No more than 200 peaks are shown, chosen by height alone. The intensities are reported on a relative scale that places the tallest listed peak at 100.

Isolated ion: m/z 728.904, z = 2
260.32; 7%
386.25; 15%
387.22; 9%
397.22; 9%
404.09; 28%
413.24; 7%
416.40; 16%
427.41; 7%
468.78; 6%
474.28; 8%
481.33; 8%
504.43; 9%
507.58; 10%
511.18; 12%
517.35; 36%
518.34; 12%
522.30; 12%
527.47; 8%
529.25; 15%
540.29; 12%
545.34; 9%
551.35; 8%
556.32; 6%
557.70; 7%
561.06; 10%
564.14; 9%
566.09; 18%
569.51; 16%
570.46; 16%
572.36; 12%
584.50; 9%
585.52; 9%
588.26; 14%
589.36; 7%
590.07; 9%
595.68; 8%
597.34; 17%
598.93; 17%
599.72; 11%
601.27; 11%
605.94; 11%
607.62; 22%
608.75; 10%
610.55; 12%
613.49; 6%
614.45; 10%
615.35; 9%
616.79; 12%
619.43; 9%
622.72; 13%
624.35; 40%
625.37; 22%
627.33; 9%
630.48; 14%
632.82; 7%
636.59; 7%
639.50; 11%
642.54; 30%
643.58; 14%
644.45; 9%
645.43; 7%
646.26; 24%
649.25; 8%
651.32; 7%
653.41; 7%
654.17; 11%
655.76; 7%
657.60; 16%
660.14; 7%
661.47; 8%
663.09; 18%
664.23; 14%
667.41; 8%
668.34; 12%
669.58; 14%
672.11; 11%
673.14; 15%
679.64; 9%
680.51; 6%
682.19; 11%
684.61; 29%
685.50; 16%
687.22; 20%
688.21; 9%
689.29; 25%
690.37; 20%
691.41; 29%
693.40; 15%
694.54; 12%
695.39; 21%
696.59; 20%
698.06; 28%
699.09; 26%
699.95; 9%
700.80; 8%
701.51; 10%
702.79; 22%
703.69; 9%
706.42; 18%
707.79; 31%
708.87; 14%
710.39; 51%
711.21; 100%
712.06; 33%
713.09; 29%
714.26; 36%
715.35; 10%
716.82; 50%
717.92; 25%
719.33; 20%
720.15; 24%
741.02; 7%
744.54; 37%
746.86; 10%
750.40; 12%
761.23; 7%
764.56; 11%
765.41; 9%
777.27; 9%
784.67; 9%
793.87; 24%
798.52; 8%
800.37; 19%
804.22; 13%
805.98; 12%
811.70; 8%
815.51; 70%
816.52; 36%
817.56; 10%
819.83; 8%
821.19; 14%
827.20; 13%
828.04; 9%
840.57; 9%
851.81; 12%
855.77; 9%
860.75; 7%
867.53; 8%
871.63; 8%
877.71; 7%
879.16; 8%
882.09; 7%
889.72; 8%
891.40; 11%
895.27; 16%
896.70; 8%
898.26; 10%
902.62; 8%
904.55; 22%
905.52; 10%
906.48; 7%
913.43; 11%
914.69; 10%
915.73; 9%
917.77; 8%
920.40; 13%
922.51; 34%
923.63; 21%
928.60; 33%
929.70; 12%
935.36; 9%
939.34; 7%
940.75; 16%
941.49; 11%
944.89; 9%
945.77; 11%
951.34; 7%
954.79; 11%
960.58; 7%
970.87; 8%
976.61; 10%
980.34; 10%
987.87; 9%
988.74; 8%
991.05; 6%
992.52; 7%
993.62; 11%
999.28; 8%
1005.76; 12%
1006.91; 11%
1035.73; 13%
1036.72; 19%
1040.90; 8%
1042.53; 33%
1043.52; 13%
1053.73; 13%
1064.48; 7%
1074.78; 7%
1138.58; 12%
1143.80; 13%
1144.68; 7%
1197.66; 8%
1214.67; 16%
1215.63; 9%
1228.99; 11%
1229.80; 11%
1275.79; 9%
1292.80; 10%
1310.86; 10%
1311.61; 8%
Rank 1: ELATNLANLIQEK
Probability: 0.99
Also possible: none close
Molecular formula: C63H109N17O22 | Theoretical neutral mass: 1455.7933 Da | Matched intensity: 21% | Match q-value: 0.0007 | From protein: Phosphoglucosamine mutase (glmM, Q18CL0) | Protein's organism: Clostridioides difficile | Precursor neutral mass: 1455.793 Da
Interpreted peaks:
  815.51 y7
  624.35 b6-18
  744.54 y6
  816.52 y7 isotope
  517.35 y4
  922.51 b9-18
  928.60 y8
  1042.53 y9
  642.54 b6
  720.15 prec-18^2+
  695.39 b7-18
  923.63 b9-18 isotope
  1214.67 y11
  529.25 b5
  630.48 y5
  643.58 b6 isotope
  1143.80 y10
  1043.52 y9 isotope
  1053.73 b10
  929.70 y8 isotope
  518.34 y4 isotope
  1310.86 b12 or y12-17
  397.22 b4-18
  1215.63 y11 isotope
  798.52 y7-17
  1144.68 y10 isotope
  613.49 y5-17

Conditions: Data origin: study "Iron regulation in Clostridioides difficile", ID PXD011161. Sample species: Clostridioides difficile 050-P50-2011. Protein digestion was performed with trypsin. Fragmentation was carried out by CID, with LTQ Orbitrap Elite as the instrument. Low-resolution MS/MS; allow 0.5 m/z on fragment masses.